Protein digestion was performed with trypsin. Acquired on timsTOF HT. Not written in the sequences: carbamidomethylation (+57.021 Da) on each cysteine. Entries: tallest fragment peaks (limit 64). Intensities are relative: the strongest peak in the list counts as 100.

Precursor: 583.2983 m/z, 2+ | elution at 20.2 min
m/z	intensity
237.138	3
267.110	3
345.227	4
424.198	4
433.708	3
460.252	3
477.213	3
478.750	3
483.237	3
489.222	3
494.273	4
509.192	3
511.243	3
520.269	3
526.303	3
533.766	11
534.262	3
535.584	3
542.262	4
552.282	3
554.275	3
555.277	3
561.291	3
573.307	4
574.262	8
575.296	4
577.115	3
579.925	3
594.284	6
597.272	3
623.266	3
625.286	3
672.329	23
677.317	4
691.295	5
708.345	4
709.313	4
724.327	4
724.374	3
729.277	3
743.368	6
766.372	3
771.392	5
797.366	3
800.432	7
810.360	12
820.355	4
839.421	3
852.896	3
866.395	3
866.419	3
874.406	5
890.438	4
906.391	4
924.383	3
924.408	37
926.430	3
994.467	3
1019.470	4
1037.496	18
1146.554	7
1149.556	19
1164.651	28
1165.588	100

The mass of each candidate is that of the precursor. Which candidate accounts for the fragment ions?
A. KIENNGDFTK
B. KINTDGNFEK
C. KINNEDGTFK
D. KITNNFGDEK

B

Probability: 0.99
Peak labels: 594.284 = y5, 709.313 = y6, 810.360 = y7, 924.408 = y8, 1037.496 = y9, 743.368 = b7, 890.438 = b8, 1019.470 = b9, 691.295 = y6-H2O, 906.391 = y8-H2O, 555.277 = b5-NH3, 1165.588 = precursor